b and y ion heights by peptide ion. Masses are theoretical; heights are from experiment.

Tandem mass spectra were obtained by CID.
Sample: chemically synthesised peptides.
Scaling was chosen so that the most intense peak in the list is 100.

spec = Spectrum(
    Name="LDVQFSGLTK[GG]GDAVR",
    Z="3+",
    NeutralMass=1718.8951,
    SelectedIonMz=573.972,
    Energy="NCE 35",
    mzs=[747.367,746.399,632.836,517.273,688.346,696.865,559.302,515.786,803.913,380.209,229.118,603.314,860.458,456.245,328.187,345.224,602.322,460.251,759.411,487.275,690.346,230.629,274.187,630.833,961.499,175.119,773.399,1030.564,1117.596,1264.664],
    intensities=[100.00,89.01,66.99,43.99,39.99,33.01,25.00,23.00,23.00,22.00,20.00,11.00,11.00,10.00,9.00,9.00,9.00,8.00,6.00,5.00,5.00,3.00,3.00,3.00,3.00,2.00,2.00,1.00,1.00,1.00],
    annotation=["b7","y13^2","y11^2","y5","b12^2","y12^2","y10^2","y9^2","y14^2","y6^2","b2","b5","y7","b4","b3","y3","b10^2","y4","y6","y8^2","b6","y4^2","y2","b11^2","b9","y1","b14^2","y9","y10","y11"]
)

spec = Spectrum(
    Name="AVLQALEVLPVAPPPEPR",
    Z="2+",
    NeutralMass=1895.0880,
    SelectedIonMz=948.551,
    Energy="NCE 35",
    mzs=[959.531,692.373,937.572,1204.730,824.488,1072.615,763.410,1133.693,1171.683,725.419,1624.931,1300.726,1301.783,595.320,272.172,596.377,806.956,862.478,863.499,1034.625,1413.810],
    intensities=[100.00,91.02,58.01,36.01,28.00,27.00,22.00,11.00,8.00,6.00,6.00,5.00,5.00,4.00,3.00,3.00,2.00,1.00,1.00,1.00,1.00],
    annotation=["y9","y6","b9","b12","b8","y10","y7","b11","y11","b7","b16","y12","b13","y5","y2","b6","y15^2","y8","y16^2","b10","y13"]
)

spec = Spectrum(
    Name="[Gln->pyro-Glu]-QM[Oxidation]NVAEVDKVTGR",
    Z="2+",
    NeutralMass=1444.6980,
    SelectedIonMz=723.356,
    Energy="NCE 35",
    mzs=[974.527,560.352,774.447,472.186,675.378,903.489,373.118,432.257,543.223,333.188,487.767,672.266,537.301,1113.525,259.075,886.361,594.323,771.334,1073.595,232.140,387.727,452.248,607.790,636.300,507.732,557.266,1014.456,1187.638,1214.572,1271.594],
    intensities=[100.00,68.99,58.98,50.98,50.00,50.00,37.01,24.00,21.00,18.99,18.01,17.00,11.00,10.00,9.00,8.00,6.00,6.00,4.00,3.00,3.00,3.00,3.00,3.00,2.00,2.00,2.00,2.00,2.00,2.00],
    annotation=["y9","y5","y7","b4","y6","y8","b3","y4","b5","y3","y9^2","b6","y10^2","b10","b2","b8","y11^2","b7","y10","y2","y7^2","y8^2","b11^2","b12^2","b9^2","b10^2","b9","y11","b11","b12"]
)

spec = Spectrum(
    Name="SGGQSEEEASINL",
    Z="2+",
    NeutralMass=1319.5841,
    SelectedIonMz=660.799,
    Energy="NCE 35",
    mzs=[875.338,1075.454,446.261,962.370,246.145,546.215,775.383,804.301,646.341,517.298,359.229,675.258,1189.497,330.141,991.458,417.173,904.426,202.082,1176.538],
    intensities=[100.00,74.02,54.98,54.00,47.00,46.00,36.01,36.01,34.01,24.00,18.99,18.01,12.00,11.00,10.00,7.00,7.00,2.00,1.00],
    annotation=["b9","b11","y4","b10","y2","b6","y7","b8","y6","y5","y3","b7","b12","b4","y9","b5","y8","b3","y11"]
)

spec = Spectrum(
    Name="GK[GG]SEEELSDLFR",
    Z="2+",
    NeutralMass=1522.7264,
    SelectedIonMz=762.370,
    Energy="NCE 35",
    mzs=[1224.574,637.330,879.457,1008.500,750.414,1137.542,887.411,435.271,733.860,550.298,300.167,1089.469,322.187,974.443,645.284,1202.554,1349.622,387.199,774.326,516.241,487.725,612.791,675.315],
    intensities=[100.00,66.02,40.99,37.99,36.01,35.01,33.01,32.01,32.01,26.00,21.00,16.00,14.00,14.00,13.00,12.00,11.00,10.00,8.00,6.00,4.00,2.00,1.00],
    annotation=["y10","y5","y7","y8","y6","y9","b7","y3","y11^2","y4","b2","b9","y2","b8","b5","b10","b11","b3","b6","b4","b8^2","y10^2","b11^2"]
)

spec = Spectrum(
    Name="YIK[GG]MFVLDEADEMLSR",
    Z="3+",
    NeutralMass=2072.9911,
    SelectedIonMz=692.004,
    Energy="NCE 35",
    mzs=[750.345,906.931,899.429,662.834,506.276,821.382,635.318,896.470,850.389,262.151,950.425,375.235,562.794,1065.452,720.347,627.315,589.772,650.333,784.869,1009.554,797.401,519.293,639.306,533.229,375.676,505.281,277.155,1124.581,448.739,712.840,778.360,1178.536,475.716,1253.623,411.195,955.971,318.163,399.204,253.641,325.670,1277.604,1324.661,1439.688],
    intensities=[100.00,87.01,83.98,66.02,62.01,60.99,52.00,49.00,48.00,46.00,45.00,42.99,37.01,31.01,29.00,27.00,26.00,26.00,23.00,22.00,18.99,16.00,16.00,13.00,12.00,11.00,9.00,9.00,8.00,8.00,8.00,7.00,5.00,5.00,4.00,4.00,3.00,2.00,1.00,1.00,1.00,1.00,1.00],
    annotation=["y6","b14^2","y14^2","b10^2","y4","y7","y5","b6","b13^2","y2","y8","y3","b8^2","y9","b11^2","b9^2","y10^2","b4","b12^2","b7","b5","b3","y11^2","y9^2","y6^2","b7^2","b2","b8","b6^2","y12^2","y13^2","y10","y8^2","b9","y7^2","y15^2","y5^2","b5^2","y4^2","b4^2","y11","b10","b11"]
)

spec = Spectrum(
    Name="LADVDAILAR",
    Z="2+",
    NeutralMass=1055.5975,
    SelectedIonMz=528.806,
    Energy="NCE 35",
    mzs=[658.388,872.484,359.240,300.155,472.324,543.361,399.224,698.372,757.457,246.156,514.251,185.128,811.456,585.288,943.521,882.493,175.119,436.745,329.698],
    intensities=[100.00,93.02,43.99,33.01,31.01,29.00,26.00,24.00,24.00,23.00,23.00,18.99,18.01,15.00,8.00,5.00,4.00,3.00,2.00],
    annotation=["y6","y8","y3","b3","y4","y5","b4","b7","y7","y2","b5","b2","b8","b6","y9","b9","y1","y8^2","y6^2"]
)

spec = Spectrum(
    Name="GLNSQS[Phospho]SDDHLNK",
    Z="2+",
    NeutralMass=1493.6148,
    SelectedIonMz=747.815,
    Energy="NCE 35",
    mzs=[511.299,828.385,626.326,662.762,995.383,605.740,1234.474,374.240,261.156,1210.474,1348.516,984.331,869.304,1121.390,500.246,372.188,674.762,285.156,719.304,667.245,617.740,561.198,741.353,562.224,1123.442,371.180,498.195,414.696,1324.516],
    intensities=[100.00,91.99,83.98,81.01,77.00,60.01,56.98,56.01,43.99,42.99,39.99,38.99,37.99,36.01,31.01,29.00,28.00,23.00,22.00,18.01,16.00,12.00,11.00,7.00,6.00,4.00,4.00,2.00,2.00],
    annotation=["y4","y7","y5","y11^2","y8","y10^2","b11","y3","y2","y10","b12","b9","b8","b10","b5","b4","b12^2","b3","y12^2","b6","b11^2","b10^2","y6","y9^2","y9","y6^2","y8^2","y7^2","y11"]
)

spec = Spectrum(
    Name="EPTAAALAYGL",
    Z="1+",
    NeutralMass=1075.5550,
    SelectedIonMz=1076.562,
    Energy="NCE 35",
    mzs=[888.446,725.383,945.468,654.346,541.262,607.345,470.225,536.308,678.382,749.419],
    intensities=[100.00,52.98,37.01,22.00,7.00,3.00,2.00,2.00,2.00,1.00],
    annotation=["b9","b8","b10","b7","b6","y6","b5","y5","y7","y8"]
)

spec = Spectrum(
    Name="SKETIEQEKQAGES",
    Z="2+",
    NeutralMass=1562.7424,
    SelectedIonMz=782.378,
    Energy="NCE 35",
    mzs=[729.857,636.825,738.862,1005.448,619.305,945.452,559.309,748.347,688.351,1073.547,1201.606,1219.580,674.815,816.410,876.406,1118.532,1348.623,473.230,601.307,345.177,491.210,1329.664,438.707,446.225],
    intensities=[100.00,20.00,20.00,20.00,17.00,16.00,15.00,13.00,12.00,11.00,11.00,7.00,6.00,6.00,6.00,6.00,6.00,4.00,4.00,3.00,3.00,3.00,2.00,2.00],
    annotation=["b13^2","b11^2","y13^2","y9","y6","b8","b5","y7","b6","b9","b10","y11","y12^2","b7","y8","y10","y12","b8^2","b10^2","b3","y5","b12","y8^2","b4"]
)